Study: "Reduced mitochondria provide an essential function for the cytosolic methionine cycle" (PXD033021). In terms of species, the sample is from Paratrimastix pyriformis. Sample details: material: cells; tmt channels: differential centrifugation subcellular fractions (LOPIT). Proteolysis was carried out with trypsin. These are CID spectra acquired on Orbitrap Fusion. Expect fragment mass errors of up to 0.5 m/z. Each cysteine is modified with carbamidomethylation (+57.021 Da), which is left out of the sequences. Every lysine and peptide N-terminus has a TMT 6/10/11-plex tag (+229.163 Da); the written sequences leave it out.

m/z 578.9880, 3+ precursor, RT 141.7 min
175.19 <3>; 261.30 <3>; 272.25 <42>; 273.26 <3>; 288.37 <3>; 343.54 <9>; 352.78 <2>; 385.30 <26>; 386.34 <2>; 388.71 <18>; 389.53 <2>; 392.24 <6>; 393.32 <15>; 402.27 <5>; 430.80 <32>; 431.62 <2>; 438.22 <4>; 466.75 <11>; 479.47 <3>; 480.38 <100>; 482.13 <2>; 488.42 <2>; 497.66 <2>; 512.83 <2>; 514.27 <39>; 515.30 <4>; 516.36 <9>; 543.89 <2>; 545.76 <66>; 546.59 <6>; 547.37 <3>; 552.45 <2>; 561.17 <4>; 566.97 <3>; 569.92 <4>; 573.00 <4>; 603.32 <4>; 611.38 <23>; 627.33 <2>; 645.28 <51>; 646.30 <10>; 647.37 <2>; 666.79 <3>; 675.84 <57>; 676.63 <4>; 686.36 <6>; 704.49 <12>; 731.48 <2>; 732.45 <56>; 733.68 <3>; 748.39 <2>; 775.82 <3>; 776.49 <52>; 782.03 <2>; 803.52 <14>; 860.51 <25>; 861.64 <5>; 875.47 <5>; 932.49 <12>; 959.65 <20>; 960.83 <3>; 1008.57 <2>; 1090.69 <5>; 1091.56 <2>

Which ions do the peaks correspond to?
175.19: y1 +R
272.25: y2 +P
385.30: y3 +L
514.27: y4 +E
645.28: y5 +M
776.49: y6 +M
388.71: y6 2+
875.47: y7 +V
438.22: y7 2+
932.49: y8 +G
466.75: y8 2+
516.36: y9 2+ +V
566.97: y10 2+ +T
603.32: b3 +IPY
704.49: b4 +T
803.52: b5 +V
860.51: b6 +G
430.80: b6 2+
959.65: b7 +V
480.38: b7 2+
1090.69: b8 +M
545.76: b8 2+
611.38: b9 2+ +M
675.84: b10 2+ +E
732.45: b11 2+ +L
627.33: y5-H2O
686.36: b4-H2O
386.34: y3 iso1
515.30: y4 iso1
646.30: y5 iso1
861.64: b6 iso1
960.83: b7 iso1
1091.56: b8 iso1

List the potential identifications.
* IPYTVGVMMELPR - near certain, 99%